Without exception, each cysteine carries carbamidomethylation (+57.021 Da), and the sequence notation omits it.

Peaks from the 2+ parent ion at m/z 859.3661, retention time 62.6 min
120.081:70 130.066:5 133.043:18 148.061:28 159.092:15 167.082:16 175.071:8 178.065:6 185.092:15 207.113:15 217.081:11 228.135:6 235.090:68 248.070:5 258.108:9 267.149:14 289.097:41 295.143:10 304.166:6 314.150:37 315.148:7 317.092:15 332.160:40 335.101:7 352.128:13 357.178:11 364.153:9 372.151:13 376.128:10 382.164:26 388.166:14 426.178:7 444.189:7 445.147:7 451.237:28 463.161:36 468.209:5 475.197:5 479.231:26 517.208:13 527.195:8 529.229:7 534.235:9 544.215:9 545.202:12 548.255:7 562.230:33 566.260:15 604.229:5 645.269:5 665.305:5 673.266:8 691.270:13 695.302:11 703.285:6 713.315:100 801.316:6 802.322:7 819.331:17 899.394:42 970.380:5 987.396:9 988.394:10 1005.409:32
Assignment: SSCQVEQWPSFFSE (confident)
Monoisotopic mass: 1716.7090 Da; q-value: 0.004; Protein match: Uncharacterized protein C17orf78 homolog (Gm11437, Q5QR91); Residues: 24-37; Precursor neutral mass: 1716.718 Da; Peptide ends: one end was not made by the enzyme; Stretches of unproven order: P9-S10
Peaks accounted for:
120.081 70 imm. F
130.066 5 unknown
133.043 18 imm. C(cam)
148.061 28 y1
159.092 15 imm. W
167.082 16 internal PS-H2O
175.071 8 b2
178.065 6 unknown
185.092 15 internal PS
207.113 15 unknown
217.081 11 y2-H2O
228.135 6 internal QV
235.090 68 y2
248.070 5 internal SC
258.108 9 internal EQ
267.149 14 internal FF-CO
289.097 41 internal CQ
295.143 10 internal FF
304.166 6 unknown
314.150 37 internal PSF-H2O
315.148 7 unknown
317.092 15 b3-H2O
332.160 40 internal PSF
335.101 7 b3
352.128 13 unknown
357.178 11 internal QVE
364.153 9 y3-H2O
372.151 13 unknown
376.128 10 internal SCQ
382.164 26 y3
388.166 14 internal CQV
426.178 7 internal EQW-H2O
444.189 7 internal EQW
445.147 7 b4-H2O
451.237 28 unknown
463.161 36 b4
468.209 5 unknown
475.197 5 internal SCQV
479.231 26 internal PSFF
517.208 13 internal CQVE
527.195 8 unknown
529.229 7 y4
534.235 9 a5
544.215 9 b5-H2O
545.202 12 b5-NH3
548.255 7 unknown
562.230 33 b5
566.260 15 internal PSFFS
604.229 5 unknown
645.269 5 unknown
665.305 5 unknown
673.266 8 b6-H2O
691.270 13 b6
695.302 11 y6-H2O
703.285 6 unknown
713.315 100 y6
801.316 6 b7-H2O
802.322 7 b7-H2O 13C
819.331 17 b7
899.394 42 y7
970.380 5 unknown
987.396 9 b8-H2O
988.394 10 b8-H2O 13C
1005.409 32 b8

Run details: Sample from Mus musculus. Experimental condition: strain: Sf9 cells; material: purified protein from culture medium (gel band); genotype: expression of mouse Gm11437-FLAG-His; extract: in-gel digestion. The protease used was trypsin. Acquisition was done on Q Exactive.